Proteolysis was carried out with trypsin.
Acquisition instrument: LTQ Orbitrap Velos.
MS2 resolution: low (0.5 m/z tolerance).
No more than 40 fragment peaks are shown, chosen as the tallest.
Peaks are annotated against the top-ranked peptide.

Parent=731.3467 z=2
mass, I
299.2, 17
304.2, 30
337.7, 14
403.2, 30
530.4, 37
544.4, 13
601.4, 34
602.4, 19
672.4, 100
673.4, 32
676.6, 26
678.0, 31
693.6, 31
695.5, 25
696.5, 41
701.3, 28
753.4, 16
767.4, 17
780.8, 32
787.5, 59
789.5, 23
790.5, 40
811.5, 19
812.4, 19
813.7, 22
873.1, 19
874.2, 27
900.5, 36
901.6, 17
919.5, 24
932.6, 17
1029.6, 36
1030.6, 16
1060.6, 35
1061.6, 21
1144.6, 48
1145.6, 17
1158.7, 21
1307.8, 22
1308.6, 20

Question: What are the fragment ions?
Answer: 304.2 is y_2 +ER, 530.4 is y_4 +PE, 601.4 is y_5 +A, 672.4 is y_6 +A, 787.5 is y_7 +D, 900.5 is y_8 +I, 1029.6 is y_9 +E, 1144.6 is y_10 +D, 1307.8 is y_11 +Y, 790.5 is b_6, 932.6 is b_8 +AA, 1158.7 is b_10 +PE, 544.4 is b_4-H2O, 673.4 is y_6 isotope, 901.6 is y_8 isotope, 1030.6 is y_9 isotope, 1145.6 is y_10 isotope, 1308.6 is y_11 isotope

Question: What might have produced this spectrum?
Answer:
* [Delta:H(2)C(2)]-KYDEIDAAPEER | 90%

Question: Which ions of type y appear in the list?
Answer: y2, y4, y5, y6, y7, y8, y9, y10 and y11.